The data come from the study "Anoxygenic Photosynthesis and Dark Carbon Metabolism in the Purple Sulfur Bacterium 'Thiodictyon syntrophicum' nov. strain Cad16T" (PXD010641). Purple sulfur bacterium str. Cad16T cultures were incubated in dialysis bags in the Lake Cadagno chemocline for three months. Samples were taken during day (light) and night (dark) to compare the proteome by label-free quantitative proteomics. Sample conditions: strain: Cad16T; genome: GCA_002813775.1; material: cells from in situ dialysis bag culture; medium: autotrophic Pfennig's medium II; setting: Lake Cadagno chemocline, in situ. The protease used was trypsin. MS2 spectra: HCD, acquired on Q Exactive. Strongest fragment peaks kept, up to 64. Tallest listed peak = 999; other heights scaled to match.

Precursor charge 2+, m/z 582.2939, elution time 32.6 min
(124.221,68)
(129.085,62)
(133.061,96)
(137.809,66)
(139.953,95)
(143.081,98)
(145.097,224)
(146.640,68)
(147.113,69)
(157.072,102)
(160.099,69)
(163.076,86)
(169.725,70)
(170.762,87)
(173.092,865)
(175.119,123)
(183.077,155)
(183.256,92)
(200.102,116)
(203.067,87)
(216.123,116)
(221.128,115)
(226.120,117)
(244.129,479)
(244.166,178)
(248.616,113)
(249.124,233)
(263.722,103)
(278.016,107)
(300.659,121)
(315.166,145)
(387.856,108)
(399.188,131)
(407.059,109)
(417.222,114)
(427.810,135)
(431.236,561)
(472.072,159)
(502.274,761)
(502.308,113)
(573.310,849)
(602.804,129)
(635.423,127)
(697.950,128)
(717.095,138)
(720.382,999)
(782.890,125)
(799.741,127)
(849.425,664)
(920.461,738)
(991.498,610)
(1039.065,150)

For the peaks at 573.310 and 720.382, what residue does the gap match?
Observed difference: 147.072. Matching residue: phenylalanine (F). Residue mass: 147.068.

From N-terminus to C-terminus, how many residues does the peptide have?
Residue count: 13.

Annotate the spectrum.
y_1 +R: 175.119
y_5: 431.236
y_6 +A: 502.274
y_7 +A: 573.310
y_8 +F: 720.382
y_9 +E: 849.425
y_10 +A: 920.461
y_11 +A: 991.498
b_2 +TA: 173.092
b_3 +A: 244.129
b_4 +A: 315.166
b_3-H2O: 226.120
a_2: 145.097
int(AA): 143.081
int(AAG): 200.102

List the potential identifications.
TAAAEFAAGAAGR
Estimated confidence: 99%
Close rivals: none

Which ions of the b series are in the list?
b2, b3 and b4.

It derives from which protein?
Uncharacterized protein (THSYN_15395, A0A2K8U9C6), residues 431 to 443.

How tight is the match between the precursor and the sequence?
theoretical_mz=582.2938; error=+0.1 ppm.